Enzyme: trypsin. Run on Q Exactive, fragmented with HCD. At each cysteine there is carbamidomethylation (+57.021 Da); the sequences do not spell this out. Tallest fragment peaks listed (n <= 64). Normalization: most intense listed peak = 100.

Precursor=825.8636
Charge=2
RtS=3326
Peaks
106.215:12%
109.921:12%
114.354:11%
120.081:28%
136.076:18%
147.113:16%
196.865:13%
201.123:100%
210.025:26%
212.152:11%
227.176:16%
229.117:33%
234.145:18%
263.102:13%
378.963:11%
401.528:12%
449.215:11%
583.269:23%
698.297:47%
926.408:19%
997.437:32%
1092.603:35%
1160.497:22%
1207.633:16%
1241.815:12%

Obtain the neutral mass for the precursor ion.
1649.713 Da, found by subtracting 1.00728 from the m/z and multiplying the difference by 2.

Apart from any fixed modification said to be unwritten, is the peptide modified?
Yes, it has deamidation on N9.

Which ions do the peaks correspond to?
147.113: y1 +K
234.145: y2 +S
583.269: y5 +GYE
698.297: y6 +N(+0.98)
926.408: y8 +VE
997.437: y9 +A
1160.497: y10 +Y
229.117: b2 +DI
201.123: a2
263.102: FD internal
120.081: imm F
136.076: imm Y

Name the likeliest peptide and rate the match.
DIFDYAVEN(+0.98)GYESK (98%)

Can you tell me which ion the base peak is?
The ion a2 gives the peak at m/z 201.123; it corresponds to the first 2 residues (DI), charge 1+, minus CO.

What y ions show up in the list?
y1, y2, y5, y6, y8, y9 and y10.